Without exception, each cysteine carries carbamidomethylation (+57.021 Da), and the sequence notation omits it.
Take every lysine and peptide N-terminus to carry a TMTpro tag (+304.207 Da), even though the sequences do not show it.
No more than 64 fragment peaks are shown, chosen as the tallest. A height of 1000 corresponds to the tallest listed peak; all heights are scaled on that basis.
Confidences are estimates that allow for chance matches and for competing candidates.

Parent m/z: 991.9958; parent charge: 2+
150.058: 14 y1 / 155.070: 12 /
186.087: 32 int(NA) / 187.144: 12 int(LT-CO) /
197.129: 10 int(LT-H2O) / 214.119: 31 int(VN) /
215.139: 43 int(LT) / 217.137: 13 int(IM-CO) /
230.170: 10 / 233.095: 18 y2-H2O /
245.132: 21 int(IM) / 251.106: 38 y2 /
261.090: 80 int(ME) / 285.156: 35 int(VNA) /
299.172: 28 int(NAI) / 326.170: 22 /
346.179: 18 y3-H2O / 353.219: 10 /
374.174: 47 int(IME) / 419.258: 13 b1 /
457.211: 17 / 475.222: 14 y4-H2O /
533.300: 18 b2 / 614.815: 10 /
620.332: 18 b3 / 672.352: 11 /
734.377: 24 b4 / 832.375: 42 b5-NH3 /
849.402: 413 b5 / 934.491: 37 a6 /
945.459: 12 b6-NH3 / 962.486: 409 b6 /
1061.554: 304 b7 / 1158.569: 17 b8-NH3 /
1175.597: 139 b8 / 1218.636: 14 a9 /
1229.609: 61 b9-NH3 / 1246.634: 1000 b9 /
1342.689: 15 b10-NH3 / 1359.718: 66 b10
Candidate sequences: {"NNSNDIVNAIMELTM": "near certain, 99%"}
Error: -0.2 ppm
Bonds covered: 12 of 14
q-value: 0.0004
Source protein: Nascent polypeptide-associated complex subunit alpha isoform X1 (NACA, A0A9F2KTL9)
Order not fixed by the main ion series: M11-L13

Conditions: Source organism: Python bivittatus. Conditions of this sample: material: heart ventricle tissue; mixed: pooled feeding timepoints (TMT multiplex). For digestion, trypsin was used. The instrument used was Q Exactive HF-X. Where isotope peaks gave a fragment's charge, it was converted to its singly charged m/z.